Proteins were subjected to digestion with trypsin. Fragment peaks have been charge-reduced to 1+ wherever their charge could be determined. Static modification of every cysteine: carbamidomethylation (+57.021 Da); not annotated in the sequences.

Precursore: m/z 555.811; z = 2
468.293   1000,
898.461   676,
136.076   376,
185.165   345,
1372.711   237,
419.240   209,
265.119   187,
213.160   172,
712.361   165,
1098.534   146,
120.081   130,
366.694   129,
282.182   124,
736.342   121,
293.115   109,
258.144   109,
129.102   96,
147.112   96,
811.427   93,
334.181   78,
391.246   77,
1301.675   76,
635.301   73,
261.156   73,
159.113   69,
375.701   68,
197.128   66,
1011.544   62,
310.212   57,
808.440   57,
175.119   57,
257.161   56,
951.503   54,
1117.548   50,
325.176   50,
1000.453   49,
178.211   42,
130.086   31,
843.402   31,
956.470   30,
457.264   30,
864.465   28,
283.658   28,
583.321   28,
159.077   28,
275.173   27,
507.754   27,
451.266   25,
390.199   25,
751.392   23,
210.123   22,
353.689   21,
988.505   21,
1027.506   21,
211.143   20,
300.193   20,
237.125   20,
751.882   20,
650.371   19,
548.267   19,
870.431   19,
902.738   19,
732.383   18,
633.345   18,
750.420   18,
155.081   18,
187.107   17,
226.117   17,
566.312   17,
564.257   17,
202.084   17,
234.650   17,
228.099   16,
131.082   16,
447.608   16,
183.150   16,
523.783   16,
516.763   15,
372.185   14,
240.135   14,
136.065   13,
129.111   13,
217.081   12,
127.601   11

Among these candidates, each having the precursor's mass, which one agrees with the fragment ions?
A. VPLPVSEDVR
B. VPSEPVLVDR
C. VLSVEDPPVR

C, peptide VLSVEDPPVR. b and y ions with a match: 4 for A, 3 for B and 9 for C.

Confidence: high, 99%
Labelled peaks: 159.113 -> int SV-CO | 175.119 -> y1 | 185.165 -> a2 | 187.107 -> int SV | 197.128 -> int PV | 213.160 -> b2 | 257.161 -> y2-NH3 | 282.182 -> b3-H2O | 300.193 -> b3 | 451.266 -> y4-NH3 | 468.293 -> y4 | 583.321 -> y5 | 712.361 -> y6 | 811.427 -> y7 | 898.461 -> y8 | 1011.544 -> y9